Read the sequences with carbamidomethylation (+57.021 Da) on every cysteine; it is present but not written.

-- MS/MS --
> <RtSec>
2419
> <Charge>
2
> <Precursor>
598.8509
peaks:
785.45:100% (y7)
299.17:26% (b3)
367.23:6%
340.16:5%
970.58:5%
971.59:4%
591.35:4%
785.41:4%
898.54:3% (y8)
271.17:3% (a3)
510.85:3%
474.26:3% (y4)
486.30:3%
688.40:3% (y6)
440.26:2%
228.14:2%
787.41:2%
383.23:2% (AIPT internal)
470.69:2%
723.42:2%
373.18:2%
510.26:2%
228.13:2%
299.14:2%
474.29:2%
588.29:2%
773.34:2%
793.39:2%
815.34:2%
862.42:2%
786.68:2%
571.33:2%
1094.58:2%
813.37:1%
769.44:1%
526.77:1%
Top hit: LNAIPTIALDR
Assignment confidence: toss-up, 55%
Next best: none of these - toss-up, 45%
Measured neutral mass: 1195.687 Da

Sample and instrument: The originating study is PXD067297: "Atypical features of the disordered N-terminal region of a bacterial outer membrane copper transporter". Organism(s): Caulobacter vibrioides NA1000. Sample conditions: strain: NA1000; medium: PYE. Proteolytic enzyme: trypsin. The experiment used timsTOF Pro as its mass spectrometer.